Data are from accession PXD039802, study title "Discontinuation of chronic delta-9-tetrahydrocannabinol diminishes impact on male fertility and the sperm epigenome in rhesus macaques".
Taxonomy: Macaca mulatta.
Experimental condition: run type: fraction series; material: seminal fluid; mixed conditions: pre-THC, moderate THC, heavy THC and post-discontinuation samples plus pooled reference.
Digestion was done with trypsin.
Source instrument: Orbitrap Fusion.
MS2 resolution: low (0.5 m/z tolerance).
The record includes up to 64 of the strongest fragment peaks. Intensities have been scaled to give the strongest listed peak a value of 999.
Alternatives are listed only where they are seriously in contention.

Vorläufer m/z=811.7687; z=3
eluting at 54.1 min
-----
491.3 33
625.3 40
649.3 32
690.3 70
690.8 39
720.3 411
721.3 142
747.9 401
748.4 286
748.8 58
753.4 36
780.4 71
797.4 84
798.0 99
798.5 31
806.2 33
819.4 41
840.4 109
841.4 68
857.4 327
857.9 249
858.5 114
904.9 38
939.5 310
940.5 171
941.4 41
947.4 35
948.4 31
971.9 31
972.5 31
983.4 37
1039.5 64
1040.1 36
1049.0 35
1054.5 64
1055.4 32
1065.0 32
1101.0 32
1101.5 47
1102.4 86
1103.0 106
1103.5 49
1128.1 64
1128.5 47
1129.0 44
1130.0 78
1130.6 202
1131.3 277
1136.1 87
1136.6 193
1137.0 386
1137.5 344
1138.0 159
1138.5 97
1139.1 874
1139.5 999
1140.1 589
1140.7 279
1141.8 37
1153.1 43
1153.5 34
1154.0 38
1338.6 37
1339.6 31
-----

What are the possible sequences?
1) (+304.21)-GENDVQK(+304.21)DVSQSSIYR: 0.99

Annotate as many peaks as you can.
491.3 b2, 625.3 y5, 720.3 b4, 721.3 b4 M+1, 747.9 b8++, 753.4 y6, 797.4 b9++, 819.4 b5, 840.4 y7, 841.4 y7 M+1, 857.4 y12++, 904.9 b11++, 939.5 y8, 940.5 y8 M+1, 947.4 b6, 971.9 y14++, 1054.5 y9, 1055.4 y9 M+1, 1130.6 b15++

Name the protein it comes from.
Semenogelin II (A0A5F8AN13), residues 475 to 490 (not unique: other genes encoding it, 1).

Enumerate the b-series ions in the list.
b2, b4, b5, b6, b8, b9, b11 and b15.